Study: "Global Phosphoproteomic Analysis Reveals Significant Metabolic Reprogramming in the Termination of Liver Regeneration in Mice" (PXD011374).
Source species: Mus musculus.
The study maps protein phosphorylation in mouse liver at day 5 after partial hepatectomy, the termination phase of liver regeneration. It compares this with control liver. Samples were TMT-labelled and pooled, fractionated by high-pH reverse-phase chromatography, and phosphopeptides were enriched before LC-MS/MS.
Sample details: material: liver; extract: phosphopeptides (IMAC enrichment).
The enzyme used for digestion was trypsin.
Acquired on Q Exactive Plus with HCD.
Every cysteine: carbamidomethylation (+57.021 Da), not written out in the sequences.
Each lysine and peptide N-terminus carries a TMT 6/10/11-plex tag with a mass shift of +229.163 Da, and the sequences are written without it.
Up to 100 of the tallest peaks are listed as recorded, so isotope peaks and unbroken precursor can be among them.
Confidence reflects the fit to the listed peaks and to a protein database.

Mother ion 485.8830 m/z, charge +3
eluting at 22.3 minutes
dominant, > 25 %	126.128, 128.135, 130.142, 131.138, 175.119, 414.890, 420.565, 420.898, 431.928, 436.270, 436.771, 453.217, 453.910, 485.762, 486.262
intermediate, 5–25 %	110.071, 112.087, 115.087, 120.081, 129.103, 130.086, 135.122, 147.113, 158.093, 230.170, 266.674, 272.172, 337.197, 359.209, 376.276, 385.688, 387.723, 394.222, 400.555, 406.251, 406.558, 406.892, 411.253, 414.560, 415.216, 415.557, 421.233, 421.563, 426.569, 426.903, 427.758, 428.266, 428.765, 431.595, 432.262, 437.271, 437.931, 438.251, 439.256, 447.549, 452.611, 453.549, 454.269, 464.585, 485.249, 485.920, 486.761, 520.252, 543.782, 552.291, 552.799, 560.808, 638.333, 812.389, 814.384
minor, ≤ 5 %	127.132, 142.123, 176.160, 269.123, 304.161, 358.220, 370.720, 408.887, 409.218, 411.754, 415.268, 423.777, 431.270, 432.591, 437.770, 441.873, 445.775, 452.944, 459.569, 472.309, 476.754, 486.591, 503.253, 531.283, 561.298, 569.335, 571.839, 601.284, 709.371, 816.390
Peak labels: 131.138 tag reporter | 128.135 tag reporter | 175.119 y1 | 130.142 tag reporter | 126.128 tag reporter | 112.087 imm. R-NH3 | 230.170 tag ion | 520.252 y4-H3PO4 | 120.081 imm. F | 158.093 y1-NH3 | 359.209 b1 | 370.720 b4-H3PO4^2+ | 127.132 tag reporter | 304.161 y2
Proposed sequence: ERS[Phospho]RS[Phospho]FER
Probability: 90%
Mods: phosphorylation on S3 and phosphorylation on S5; Molecular formula: C51[13C]4H93N18[15N]O23P2; Explained intensity: 19%; Bond coverage: 3 of 7; Taxon: Mus musculus